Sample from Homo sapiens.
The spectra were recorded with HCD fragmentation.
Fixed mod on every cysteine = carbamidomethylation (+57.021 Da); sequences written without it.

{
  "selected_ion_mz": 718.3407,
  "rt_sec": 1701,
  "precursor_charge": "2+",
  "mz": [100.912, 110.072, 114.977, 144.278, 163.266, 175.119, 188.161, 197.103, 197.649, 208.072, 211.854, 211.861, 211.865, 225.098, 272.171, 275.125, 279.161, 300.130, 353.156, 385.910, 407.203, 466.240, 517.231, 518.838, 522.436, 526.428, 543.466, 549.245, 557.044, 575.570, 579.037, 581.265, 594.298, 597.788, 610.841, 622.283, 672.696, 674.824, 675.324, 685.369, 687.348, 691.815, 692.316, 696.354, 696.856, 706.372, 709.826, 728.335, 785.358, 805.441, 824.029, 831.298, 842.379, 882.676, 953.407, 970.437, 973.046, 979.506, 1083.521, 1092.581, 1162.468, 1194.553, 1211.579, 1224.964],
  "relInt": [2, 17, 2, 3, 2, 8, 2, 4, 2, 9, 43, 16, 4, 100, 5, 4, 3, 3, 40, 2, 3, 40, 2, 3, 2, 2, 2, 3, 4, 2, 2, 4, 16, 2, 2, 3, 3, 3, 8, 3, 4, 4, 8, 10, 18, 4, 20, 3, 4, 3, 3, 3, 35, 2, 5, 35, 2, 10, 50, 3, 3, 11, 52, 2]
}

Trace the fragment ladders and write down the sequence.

The precursor ion at m/z 718.3407 carries charge 2+, so its neutral mass is 1434.667 Da.

y series from the C-terminal end, starting value H2O + H+ (19.018):
y1 175.119: +156.101 = R
y(n) 581.265: +406.146 = a gap (residues unknown)
y(n) 728.335: +147.070 = F
y(n) 785.358: +57.023 = G
y(n) 842.379: +57.021 = G
y(n) 1083.521: +241.142 = possibly L/I + Q (order not shown)
y(n) 1211.579: +128.058 = Q
How far from the last y ion to MH+? 224.10 = possibly H + S (order not shown)

From the N-terminus, the b series, with one proton (1.007) as its origin:
b2 225.098: +224.091 = possibly H + S (order not shown)
b3 353.156: +128.058 = Q
b4 466.240: +113.084 = L/I
b5 594.298: +128.058 = Q
b(n) 970.437: +376.139 = a gap (residues unknown)

b 970.437 plus y 581.265 differs from the neutral mass plus two protons by 115.02 = D
b 970.437 plus y 175.119 differs from the neutral mass plus two protons by 291.13 = possibly Q + Y (order not shown)

So far the sequence reads [224.091 Da]QLQGGFD[291.13 Da]R, with masses in place of the unread parts. Read L as L or I.

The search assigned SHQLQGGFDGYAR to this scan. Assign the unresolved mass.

SH weighs 224.091, for the gap of 224.091.
GYA weighs 291.122, for the gap of 291.13.
Total: 1434.664 Da calculated, 1434.667 Da from the precursor.

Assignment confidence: very strong, 99%
Matched peaks:
mz,ion
225.10,b2
1211.58,y11
1083.52,y10
466.24,b4
353.16,b3
842.38,y8
970.44,b9
709.83,precursor-17(2+)
110.07,imm(H)
594.30,b5
1194.55,y11-17
175.12,y1
953.41,b9-17
581.27,y5
785.36,y7
197.10,a2
622.28,b12-18(2+)
674.82,y12(2+)
728.34,y6